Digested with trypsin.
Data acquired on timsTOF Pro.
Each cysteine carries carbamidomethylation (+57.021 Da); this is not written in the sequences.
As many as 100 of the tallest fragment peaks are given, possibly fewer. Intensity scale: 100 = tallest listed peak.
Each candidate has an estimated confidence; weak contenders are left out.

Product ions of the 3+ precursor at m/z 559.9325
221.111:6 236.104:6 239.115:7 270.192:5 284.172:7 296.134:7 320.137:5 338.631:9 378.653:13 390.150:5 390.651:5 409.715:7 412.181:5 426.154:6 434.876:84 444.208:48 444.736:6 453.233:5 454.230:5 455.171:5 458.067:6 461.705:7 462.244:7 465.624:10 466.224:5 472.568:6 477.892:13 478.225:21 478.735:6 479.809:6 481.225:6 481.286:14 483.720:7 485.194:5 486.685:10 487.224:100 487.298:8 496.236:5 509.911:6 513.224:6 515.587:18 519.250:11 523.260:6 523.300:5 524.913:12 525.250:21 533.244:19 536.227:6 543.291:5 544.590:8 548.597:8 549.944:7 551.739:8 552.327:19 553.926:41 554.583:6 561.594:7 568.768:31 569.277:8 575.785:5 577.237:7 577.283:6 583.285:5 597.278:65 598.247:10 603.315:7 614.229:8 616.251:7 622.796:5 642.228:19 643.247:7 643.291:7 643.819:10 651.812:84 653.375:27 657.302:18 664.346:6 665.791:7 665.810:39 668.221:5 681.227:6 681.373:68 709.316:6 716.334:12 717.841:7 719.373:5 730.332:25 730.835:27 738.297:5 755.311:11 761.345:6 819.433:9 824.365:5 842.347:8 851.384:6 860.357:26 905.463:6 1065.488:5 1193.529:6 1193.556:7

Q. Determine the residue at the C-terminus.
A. Serine [S].

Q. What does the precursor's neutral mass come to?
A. First m/z − 1.00728, then × 3: 1676.776 Da.

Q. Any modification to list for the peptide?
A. Nope.

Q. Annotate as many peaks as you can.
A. 860.36 y8, 761.35 y14 2+, 270.19 b2, 481.29 b4, 552.33 b5, 681.37 b6, 409.72 b7 2+, 905.46 b8, 453.23 b8 2+, 1065.49 b9, 533.24 b9 2+, 568.77 b10 2+, 1193.56 b11, 597.28 b11 2+, 665.81 b12 2+, 730.33 b13 2+, 755.31 y7-H2O, 842.35 y8-H2O, 664.35 b6-NH3, 657.30 b12-NH3 2+, 653.38 a6, 553.93 prec-H2O 3+, 412.18 PNAE internal, 426.15 CAGH internal, 730.84 b13 2+ M+1

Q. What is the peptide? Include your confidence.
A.
1. RLPNAEHSCAGHEIS 99%